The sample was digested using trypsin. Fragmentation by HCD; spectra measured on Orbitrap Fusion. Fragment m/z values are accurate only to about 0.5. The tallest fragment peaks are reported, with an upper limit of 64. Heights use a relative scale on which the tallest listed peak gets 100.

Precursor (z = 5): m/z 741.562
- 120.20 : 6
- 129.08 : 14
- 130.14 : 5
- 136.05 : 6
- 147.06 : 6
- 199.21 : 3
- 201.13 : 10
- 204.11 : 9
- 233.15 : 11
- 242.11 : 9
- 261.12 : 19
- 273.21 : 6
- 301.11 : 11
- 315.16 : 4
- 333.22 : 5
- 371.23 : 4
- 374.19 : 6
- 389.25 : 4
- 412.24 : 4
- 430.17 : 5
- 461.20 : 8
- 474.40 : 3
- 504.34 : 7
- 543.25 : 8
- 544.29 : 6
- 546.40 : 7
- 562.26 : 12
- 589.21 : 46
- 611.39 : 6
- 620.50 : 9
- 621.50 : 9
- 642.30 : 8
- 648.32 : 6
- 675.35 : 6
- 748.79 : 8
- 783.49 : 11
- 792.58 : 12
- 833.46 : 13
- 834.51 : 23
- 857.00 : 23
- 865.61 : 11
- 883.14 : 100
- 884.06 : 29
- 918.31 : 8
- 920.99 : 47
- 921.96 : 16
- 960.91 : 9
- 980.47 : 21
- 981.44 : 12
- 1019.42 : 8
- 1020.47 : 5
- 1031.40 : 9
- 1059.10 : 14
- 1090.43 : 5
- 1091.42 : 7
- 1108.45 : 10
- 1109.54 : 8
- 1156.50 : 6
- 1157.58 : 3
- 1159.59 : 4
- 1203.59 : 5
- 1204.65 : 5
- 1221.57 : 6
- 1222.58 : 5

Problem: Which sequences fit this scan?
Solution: HYEIVFMVHPDQSEQVPGMIERYTAAITGAEGK, probability 99%

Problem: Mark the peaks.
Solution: 883.14 y17++, 920.99 b15++, 589.21 y17+++, 857.00 b14++, 834.51 y16++, 129.08 y1-H2O, 792.58 b13++, 562.26 y6, 301.11 b2, 204.11 y2, 748.79 b12++, 642.30 b5, 918.31 y10, 461.20 y5, 1019.42 b8, 543.25 b4, 273.21 a2, 120.20 imm(F), 1156.50 b9, 147.06 y1, 675.35 y7, 136.05 imm(Y), 430.17 b3, 1020.47 b8 13C, 333.22 y3, 412.24 b3-H2O, 315.16 y3-H2O, 1159.59 y22-H2O++, 1157.58 b9 13C

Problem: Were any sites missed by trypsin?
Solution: No cut occurred after R22, so the count is 1.

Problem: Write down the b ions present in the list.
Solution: b2, b3, b4, b5, b8, b9, b12, b13, b14 and b15.

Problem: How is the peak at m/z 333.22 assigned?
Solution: m/z 333.22 is y3: the last 3 residues (EGK), charge 1+.